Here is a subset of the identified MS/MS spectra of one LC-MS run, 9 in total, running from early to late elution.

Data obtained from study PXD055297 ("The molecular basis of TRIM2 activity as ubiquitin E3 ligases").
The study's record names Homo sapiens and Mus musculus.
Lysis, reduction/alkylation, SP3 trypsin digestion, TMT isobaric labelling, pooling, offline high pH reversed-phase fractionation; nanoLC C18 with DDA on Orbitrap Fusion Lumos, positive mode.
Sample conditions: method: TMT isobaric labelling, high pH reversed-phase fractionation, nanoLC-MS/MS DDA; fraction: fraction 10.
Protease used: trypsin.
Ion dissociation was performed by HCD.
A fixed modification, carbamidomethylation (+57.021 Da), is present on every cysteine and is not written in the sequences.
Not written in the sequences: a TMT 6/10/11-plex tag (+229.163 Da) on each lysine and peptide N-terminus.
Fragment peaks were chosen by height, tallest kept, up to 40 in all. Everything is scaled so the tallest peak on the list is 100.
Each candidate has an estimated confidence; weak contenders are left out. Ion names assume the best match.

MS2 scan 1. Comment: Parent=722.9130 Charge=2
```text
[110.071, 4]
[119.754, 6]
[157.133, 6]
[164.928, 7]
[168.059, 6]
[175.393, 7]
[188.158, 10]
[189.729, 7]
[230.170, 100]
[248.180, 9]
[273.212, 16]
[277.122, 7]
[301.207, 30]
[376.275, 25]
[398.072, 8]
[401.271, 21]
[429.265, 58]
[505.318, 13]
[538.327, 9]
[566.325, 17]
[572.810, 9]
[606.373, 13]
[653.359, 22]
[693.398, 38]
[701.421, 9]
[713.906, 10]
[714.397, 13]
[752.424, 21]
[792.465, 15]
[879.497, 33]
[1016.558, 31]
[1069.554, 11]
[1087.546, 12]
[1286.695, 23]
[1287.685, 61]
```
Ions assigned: 110.07 immonium H | 230.17 whole tag | 273.21 a1 | 301.21 b1 | 376.28 y1 | 401.27 a2 | 429.27 b2 | 505.32 y2 | 538.33 a3 | 566.33 b3 | 572.81 y8^2 | 653.36 b4 | 693.40 y4 | 713.91 precursor-H2O^2 | 714.40 precursor-NH3^2 | 752.42 b5 | 792.47 y5 | 879.50 y6 | 1016.56 y7 | 1069.55 b8
Assignment: AQHSVSTEK
ID confidence: almost certain, 99%
Mods: only the fixed ones; Calculated mass: 1443.8087 Da; Explained intensity: 72%; Measured neutral mass: 1443.811 Da

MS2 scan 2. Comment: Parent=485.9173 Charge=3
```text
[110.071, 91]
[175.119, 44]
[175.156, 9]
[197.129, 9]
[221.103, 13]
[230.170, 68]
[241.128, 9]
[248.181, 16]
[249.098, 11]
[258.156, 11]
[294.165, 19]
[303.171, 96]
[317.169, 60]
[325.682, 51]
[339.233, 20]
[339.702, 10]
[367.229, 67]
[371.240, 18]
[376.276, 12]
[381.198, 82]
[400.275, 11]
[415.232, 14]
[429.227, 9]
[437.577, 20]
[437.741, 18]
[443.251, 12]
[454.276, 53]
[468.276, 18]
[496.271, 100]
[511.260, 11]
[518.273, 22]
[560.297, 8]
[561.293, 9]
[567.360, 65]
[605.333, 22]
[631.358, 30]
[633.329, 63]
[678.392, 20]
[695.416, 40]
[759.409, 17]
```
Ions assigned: 110.07 immonium H | 175.12 y1 | 230.17 whole tag | 258.16 y2-CH4SO | 317.17 b3^2 | 339.23 a1 | 367.23 b1 | 371.24 y3-CH4SO | 381.20 b4^2 | 429.23 b5-NH3^2 | 437.74 b5^2 | 468.28 a2 | 496.27 b2 | 511.26 b6^2 | 518.27 y4-CH4SO | 605.33 a3 | 631.36 y5-CH4SO | 633.33 b3
Assignment: HEHQLM(+15.99)LM(+15.99)R
ID confidence: almost certain, 99%
Mods: oxidation on M6 and oxidation on M8; Calculated mass: 1454.7325 Da; Explained intensity: 59%; Measured neutral mass: 1454.730 Da

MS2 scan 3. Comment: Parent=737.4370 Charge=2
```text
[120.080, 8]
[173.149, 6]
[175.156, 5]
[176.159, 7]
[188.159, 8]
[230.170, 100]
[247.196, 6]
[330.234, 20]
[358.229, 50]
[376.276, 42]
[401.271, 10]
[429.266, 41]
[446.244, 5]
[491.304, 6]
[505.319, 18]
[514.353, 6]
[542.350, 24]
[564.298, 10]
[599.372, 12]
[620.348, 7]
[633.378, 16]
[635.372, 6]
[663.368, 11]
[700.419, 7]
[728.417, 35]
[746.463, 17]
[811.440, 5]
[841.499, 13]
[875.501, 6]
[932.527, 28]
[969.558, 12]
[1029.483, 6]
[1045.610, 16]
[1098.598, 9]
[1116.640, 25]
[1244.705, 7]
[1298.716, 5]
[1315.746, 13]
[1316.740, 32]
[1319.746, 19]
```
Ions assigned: 230.17 whole tag | 330.23 a1 | 358.23 b1 | 376.28 y1 | 401.27 a2 | 429.27 b2 | 505.32 y2 | 514.35 a3 | 542.35 b3 | 599.37 b4 | 633.38 y3 | 700.42 a5 | 728.42 b5 | 746.46 y4 | 841.50 b6 | 875.50 y5 | 932.53 y6 | 969.56 b7 | 1045.61 y7 | 1098.60 b8 | 1116.64 y8
Assignment: QALGELQEK
ID confidence: almost certain, 99%
Mods: only the fixed ones; Calculated mass: 1472.8604 Da; Explained intensity: 75%; Measured neutral mass: 1472.859 Da

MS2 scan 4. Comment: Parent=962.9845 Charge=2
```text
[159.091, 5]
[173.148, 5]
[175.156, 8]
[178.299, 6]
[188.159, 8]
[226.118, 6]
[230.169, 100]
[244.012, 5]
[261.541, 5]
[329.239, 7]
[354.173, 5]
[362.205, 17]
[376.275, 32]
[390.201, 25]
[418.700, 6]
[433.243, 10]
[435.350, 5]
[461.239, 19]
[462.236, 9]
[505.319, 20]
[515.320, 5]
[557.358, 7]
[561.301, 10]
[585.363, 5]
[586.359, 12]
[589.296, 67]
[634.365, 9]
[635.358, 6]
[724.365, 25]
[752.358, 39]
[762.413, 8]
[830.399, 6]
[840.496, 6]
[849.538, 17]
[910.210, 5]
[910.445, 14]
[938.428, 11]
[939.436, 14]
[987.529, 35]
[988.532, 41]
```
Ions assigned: 159.09 immonium W | 226.12 internal-PQ | 230.17 whole tag | 362.21 a1 | 376.28 y1 | 390.20 b1 | 433.24 a2 | 461.24 b2 | 505.32 y2 | 561.30 a3 | 589.30 b3 | 634.37 y3 | 724.37 y9-NH3^2 | 752.36 b4 | 762.41 y4 | 910.45 a5 | 938.43 b5 | 987.53 y6 | 988.53 y6 13C
Assignment: CAQYWPQQEEK
ID confidence: almost certain, 99%
Mods: only the fixed ones; Calculated mass: 1923.9555 Da; Explained intensity: 76%; Measured neutral mass: 1923.954 Da

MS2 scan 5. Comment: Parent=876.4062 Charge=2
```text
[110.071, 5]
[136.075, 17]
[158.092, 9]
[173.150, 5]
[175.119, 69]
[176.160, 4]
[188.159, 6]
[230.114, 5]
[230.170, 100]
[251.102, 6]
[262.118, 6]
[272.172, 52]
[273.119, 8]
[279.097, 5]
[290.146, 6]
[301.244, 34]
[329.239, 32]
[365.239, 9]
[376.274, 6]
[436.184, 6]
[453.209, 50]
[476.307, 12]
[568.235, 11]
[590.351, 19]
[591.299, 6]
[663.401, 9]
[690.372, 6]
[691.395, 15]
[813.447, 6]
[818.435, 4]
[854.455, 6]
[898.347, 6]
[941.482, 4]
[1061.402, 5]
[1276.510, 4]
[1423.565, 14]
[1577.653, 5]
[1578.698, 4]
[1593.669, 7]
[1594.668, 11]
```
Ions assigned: 136.08 immonium Y | 158.09 y1-NH3 | 175.12 y1 | 230.17 whole tag | 251.10 internal-YS | 262.12 internal-FN | 273.12 y2-NH3 | 279.10 internal-DY | 290.15 y2 | 301.24 a1 | 329.24 b1 | 436.18 y3-NH3 | 453.21 y3 | 476.31 b2 | 568.24 y4 | 590.35 b3 | 663.40 a4 | 691.40 b4 | 854.46 b5 | 898.35 y7 | 941.48 b6 | 1061.40 y8 | 1276.51 y10 | 1423.57 y11
Assignment: VFNTYSNEDYDR
ID confidence: almost certain, 99%
Mods: only the fixed ones; Calculated mass: 1750.8001 Da; Explained intensity: 76%; Measured neutral mass: 1750.798 Da

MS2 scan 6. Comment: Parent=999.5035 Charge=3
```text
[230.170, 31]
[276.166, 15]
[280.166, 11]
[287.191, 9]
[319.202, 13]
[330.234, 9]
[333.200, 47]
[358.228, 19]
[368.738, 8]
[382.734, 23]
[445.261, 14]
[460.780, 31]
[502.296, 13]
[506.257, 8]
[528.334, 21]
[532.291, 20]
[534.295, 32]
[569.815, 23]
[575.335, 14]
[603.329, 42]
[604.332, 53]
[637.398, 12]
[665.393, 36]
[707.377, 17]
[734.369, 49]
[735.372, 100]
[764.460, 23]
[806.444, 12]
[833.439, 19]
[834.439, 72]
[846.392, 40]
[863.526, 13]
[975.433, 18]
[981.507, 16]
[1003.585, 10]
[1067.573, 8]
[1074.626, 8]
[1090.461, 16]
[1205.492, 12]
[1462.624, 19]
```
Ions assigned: 230.17 whole tag | 276.17 y2 | 333.20 b4^2 | 382.73 b5^2 | 460.78 b7^2 | 506.26 y4 | 528.33 b3 | 534.30 b8^2 | 569.82 b9^2 | 637.40 a4 | 665.39 b4 | 764.46 b5 | 846.39 y8 | 863.53 b6 | 975.43 y9 | 1003.59 b8-CH4SO | 1074.63 b9-CH4SO | 1090.46 y10 | 1205.49 y11 | 1462.62 y14
Assignment: LGQHVVGM(+15.99)APLSVGSLDDEPGGETETR
ID confidence: highly likely, 90%
Mods: oxidation on M8; Calculated mass: 2995.4760 Da; Explained intensity: 46%; Measured neutral mass: 2995.489 Da

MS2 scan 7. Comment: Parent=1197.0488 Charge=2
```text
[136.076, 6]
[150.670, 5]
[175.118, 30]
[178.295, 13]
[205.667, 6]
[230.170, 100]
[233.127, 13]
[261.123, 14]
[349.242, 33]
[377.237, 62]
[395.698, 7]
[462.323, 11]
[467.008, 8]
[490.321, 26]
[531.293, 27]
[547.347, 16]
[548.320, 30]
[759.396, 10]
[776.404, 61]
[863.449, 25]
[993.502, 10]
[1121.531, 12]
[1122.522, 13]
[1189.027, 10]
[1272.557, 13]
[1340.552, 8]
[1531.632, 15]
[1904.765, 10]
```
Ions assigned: 136.08 immonium Y | 175.12 y1 | 230.17 whole tag | 233.13 internal-PY-CO | 261.12 internal-PY | 349.24 a1 | 377.24 b1 | 462.32 a2 | 490.32 b2 | 531.29 y4-NH3 | 547.35 b3 | 548.32 y4 | 776.40 y6 | 863.45 b6 | 1121.53 b8 | 1272.56 y10
Assignment: FLGSNDEEMSYDNNPYIR
ID confidence: highly likely, 90%
Mods: only the fixed ones; Calculated mass: 2392.0844 Da; Explained intensity: 80%; Measured neutral mass: 2392.083 Da

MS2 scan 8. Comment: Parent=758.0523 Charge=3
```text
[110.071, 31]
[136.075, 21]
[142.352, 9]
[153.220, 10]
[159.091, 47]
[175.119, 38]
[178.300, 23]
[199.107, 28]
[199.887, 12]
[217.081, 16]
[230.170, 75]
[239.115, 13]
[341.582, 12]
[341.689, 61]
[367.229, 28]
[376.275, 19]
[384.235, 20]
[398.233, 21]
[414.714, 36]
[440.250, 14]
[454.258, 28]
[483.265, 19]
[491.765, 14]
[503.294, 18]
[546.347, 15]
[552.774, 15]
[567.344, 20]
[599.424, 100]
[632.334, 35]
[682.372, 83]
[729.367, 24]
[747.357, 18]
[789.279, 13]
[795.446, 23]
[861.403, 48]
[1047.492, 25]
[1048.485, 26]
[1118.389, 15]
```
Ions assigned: 110.07 immonium H | 159.09 immonium W | 175.12 y1 | 217.08 internal-SE | 230.17 whole tag | 341.69 b4^2 | 367.23 b1 | 398.23 b5^2 | 454.26 b2 | 483.27 b7-H2O^2 | 503.29 y4 | 567.34 b3 | 632.33 y5 | 682.37 b4 | 747.36 y6 | 795.45 b5 | 861.40 y7 | 1047.49 y8
Assignment: HSIDITSELWNDELQSR
ID confidence: almost certain, 99%
Mods: only the fixed ones; Calculated mass: 2271.1334 Da; Explained intensity: 59%; Measured neutral mass: 2271.135 Da

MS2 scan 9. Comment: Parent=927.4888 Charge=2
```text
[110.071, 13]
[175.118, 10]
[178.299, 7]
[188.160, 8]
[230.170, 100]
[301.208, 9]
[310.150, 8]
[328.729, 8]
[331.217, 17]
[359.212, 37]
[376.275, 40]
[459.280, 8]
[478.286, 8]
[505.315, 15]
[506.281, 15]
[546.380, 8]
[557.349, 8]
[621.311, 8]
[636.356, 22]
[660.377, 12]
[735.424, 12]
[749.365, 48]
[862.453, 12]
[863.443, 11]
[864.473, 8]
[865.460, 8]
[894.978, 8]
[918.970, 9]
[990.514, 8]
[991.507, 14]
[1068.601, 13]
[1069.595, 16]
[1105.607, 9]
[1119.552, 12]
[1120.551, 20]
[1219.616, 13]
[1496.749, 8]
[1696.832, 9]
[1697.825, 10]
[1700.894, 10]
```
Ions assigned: 230.17 whole tag | 331.22 a1 | 359.21 b1 | 376.28 y1 | 478.29 a2 | 505.32 y2 | 506.28 b2 | 636.36 y3 | 735.42 y4 | 749.37 b4 | 862.45 b5 | 864.47 y5 | 918.97 precursor-NH3^2 | 990.51 b6 | 1105.61 y7 | 1119.55 b7
Assignment: EFQDLQEVMEK
ID confidence: almost certain, 99%
Mods: only the fixed ones; Calculated mass: 1852.9646 Da; Explained intensity: 60%; Measured neutral mass: 1852.963 Da